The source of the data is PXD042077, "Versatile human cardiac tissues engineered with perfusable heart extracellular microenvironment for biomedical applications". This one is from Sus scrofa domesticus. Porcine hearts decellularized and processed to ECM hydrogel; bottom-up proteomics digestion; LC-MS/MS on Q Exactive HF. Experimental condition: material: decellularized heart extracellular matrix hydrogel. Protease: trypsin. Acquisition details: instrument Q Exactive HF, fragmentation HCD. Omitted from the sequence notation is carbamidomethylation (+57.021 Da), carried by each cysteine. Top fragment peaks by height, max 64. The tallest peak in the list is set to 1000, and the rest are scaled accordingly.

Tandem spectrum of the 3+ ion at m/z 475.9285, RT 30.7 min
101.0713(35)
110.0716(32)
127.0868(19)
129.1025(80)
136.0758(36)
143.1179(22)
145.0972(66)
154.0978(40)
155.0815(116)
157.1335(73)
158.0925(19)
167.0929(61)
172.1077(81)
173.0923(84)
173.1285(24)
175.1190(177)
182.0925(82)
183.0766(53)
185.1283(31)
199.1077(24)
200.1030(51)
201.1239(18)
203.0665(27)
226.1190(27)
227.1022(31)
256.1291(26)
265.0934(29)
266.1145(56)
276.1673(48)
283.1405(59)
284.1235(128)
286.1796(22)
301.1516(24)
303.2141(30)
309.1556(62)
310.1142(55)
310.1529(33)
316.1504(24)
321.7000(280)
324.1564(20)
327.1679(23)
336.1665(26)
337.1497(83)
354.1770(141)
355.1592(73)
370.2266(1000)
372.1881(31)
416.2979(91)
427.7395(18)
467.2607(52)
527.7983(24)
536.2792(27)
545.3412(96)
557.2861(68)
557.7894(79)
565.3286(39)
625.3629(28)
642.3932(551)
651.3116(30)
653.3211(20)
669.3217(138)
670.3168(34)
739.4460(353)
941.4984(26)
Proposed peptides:
1. QATAISDPPELKR	almost certain, 99%
Modifications: none; Formula: C61H104N18O21; Precursor mass error: +0.9 ppm
Identified fragments:
175.1190	y_1
303.2141	y_2
416.2979	y_3
545.3412	y_4
642.3932	y_5
321.7000	y_5++
739.4460	y_6
370.2266	y_6++
427.7395	y_7++
941.4984	y_8
527.7983	y_9++
200.1030	b_2
301.1516	b_3
372.1881	b_4
158.0925	y_1-NH3
625.3629	y_5-NH3
182.0925	b_2-H2O
183.0766	b_2-NH3
283.1405	b_3-H2O
284.1235	b_3-NH3
354.1770	b_4-H2O
355.1592	b_4-NH3
467.2607	b_5-H2O
669.3217	b_7-H2O
101.0713	a_1
172.1077	a_2
145.0972	int AT-CO
155.0815	int AT-H2O
157.1335	int AI-CO
173.0923	int AT
173.1285	int IS-CO
185.1283	int AI
199.1077	int PE-CO
201.1239	int IS
203.0665	int SD
227.1022	int PE
316.1504	int ISD
324.1564	int PPE